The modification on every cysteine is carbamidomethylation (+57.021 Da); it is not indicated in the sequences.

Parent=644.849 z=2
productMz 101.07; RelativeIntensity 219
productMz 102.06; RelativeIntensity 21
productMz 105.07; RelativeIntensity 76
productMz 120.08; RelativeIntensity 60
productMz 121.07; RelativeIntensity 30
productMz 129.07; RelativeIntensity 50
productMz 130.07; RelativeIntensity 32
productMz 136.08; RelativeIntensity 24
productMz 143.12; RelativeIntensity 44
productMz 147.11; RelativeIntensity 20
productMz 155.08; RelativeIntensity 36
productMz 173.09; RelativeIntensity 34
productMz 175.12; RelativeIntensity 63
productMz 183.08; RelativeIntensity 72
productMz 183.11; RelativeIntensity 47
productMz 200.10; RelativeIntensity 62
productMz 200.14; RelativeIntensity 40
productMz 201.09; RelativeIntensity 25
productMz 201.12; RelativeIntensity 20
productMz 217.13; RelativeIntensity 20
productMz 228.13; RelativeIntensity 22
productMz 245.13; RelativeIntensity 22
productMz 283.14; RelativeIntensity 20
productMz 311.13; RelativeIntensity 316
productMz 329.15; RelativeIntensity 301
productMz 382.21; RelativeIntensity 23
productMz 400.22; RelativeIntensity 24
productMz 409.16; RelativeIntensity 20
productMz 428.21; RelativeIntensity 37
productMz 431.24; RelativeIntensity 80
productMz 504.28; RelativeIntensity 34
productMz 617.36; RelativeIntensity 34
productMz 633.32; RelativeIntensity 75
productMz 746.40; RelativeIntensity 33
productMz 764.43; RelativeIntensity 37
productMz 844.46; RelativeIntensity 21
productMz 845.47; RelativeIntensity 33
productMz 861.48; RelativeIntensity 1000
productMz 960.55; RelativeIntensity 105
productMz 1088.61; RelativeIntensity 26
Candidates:
1) EAQVPFLSLER - 99%
Modifications: none | Calculated monoisotopic mass: 1287.6823 Da | Bonds covered: 7 of 10 | Observed mass: 1287.683 Da | Order not shown by the fragments: E1-A2, S8-E10
Annotation:
productMz 101.07; RelativeIntensity 219; ion Q immonium
productMz 102.06; RelativeIntensity 21; ion a1
productMz 105.07; RelativeIntensity 76; ion none
productMz 120.08; RelativeIntensity 60; ion F immonium
productMz 121.07; RelativeIntensity 30; ion none
productMz 129.07; RelativeIntensity 50; ion none
productMz 130.07; RelativeIntensity 32; ion none
productMz 136.08; RelativeIntensity 24; ion none
productMz 143.12; RelativeIntensity 44; ion none
productMz 147.11; RelativeIntensity 20; ion none
productMz 155.08; RelativeIntensity 36; ion none
productMz 173.09; RelativeIntensity 34; ion a2
productMz 175.12; RelativeIntensity 63; ion y1
productMz 183.08; RelativeIntensity 72; ion b2-H2O
productMz 183.11; RelativeIntensity 47; ion internal LS-H2O
productMz 200.10; RelativeIntensity 62; ion internal AQ
productMz 200.14; RelativeIntensity 40; ion internal QV-CO
productMz 201.09; RelativeIntensity 25; ion b2
productMz 201.12; RelativeIntensity 20; ion internal LS
productMz 217.13; RelativeIntensity 20; ion internal PF-CO
productMz 228.13; RelativeIntensity 22; ion internal QV
productMz 245.13; RelativeIntensity 22; ion internal PF
productMz 283.14; RelativeIntensity 20; ion none
productMz 311.13; RelativeIntensity 316; ion b3-H2O
productMz 329.15; RelativeIntensity 301; ion b3
productMz 382.21; RelativeIntensity 23; ion none
productMz 400.22; RelativeIntensity 24; ion y3-NH3
productMz 409.16; RelativeIntensity 20; ion none
productMz 428.21; RelativeIntensity 37; ion b4
productMz 431.24; RelativeIntensity 80; ion y7++
productMz 504.28; RelativeIntensity 34; ion y4
productMz 617.36; RelativeIntensity 34; ion y5
productMz 633.32; RelativeIntensity 75; ion none
productMz 746.40; RelativeIntensity 33; ion none
productMz 764.43; RelativeIntensity 37; ion y6
productMz 844.46; RelativeIntensity 21; ion y7-NH3
productMz 845.47; RelativeIntensity 33; ion none
productMz 861.48; RelativeIntensity 1000; ion y7
productMz 960.55; RelativeIntensity 105; ion y8
productMz 1088.61; RelativeIntensity 26; ion y9

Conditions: The sample material stems from Homo sapiens. Sample details: extract: depleted plasma, basic reversed-phase peptide fraction; fraction: 2. Fragmented by HCD.